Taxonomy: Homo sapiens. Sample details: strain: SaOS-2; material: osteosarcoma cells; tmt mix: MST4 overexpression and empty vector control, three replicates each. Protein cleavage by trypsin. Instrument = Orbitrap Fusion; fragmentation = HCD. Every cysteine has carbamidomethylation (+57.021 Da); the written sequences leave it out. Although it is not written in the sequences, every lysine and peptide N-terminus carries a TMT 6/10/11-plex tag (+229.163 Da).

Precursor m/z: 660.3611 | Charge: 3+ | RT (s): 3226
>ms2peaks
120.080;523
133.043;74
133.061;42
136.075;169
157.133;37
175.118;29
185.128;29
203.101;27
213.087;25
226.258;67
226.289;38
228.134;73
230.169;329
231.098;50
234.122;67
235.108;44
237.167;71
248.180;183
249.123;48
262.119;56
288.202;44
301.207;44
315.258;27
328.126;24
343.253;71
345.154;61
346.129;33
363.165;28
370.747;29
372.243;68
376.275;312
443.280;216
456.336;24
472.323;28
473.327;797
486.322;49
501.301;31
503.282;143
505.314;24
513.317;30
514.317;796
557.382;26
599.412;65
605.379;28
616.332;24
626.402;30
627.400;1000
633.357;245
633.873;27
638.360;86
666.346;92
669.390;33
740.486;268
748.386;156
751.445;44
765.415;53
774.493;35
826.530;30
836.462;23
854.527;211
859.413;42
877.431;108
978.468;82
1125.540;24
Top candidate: AAAALINFTEDCPK (secure, 99%)
PTMs: only the fixed ones
Precursor mass error: +0.8 ppm
Intensity explained: 79%
Bonds covered: 13 of 13
From protein: Importin-5 (IPO5, O00410)
Organism: Homo sapiens
Specificity: one end was not made by the enzyme
Assignments: 120.080: imm. F | 133.043: imm. C(cam) | 157.133: int(AL-CO) | 185.128: int(AL) | 203.101: int(TE-CO) | 213.087: int(TE-H2O) | 228.134: int(IN) | 230.169: tag ion | 231.098: int(TE) | 234.122: int(NF-CO) | 237.167: y2^2+ | 249.123: int(FT) | 262.119: int(NF) | 301.207: b1 | 345.154: int(NFT-H2O) | 363.165: int(NFT) | 372.243: b2 | 376.275: y1 | 443.280: b3 | 473.327: y2 | 486.322: a4 | 514.317: b4 | 616.332: y3-NH3 | 627.400: b5 | 633.357: y3 | 740.486: b6 | 748.386: y4 | 826.530: a7 | 854.527: b7 | 859.413: y5-H2O | 877.431: y5 | 978.468: y6 | 1125.540: y7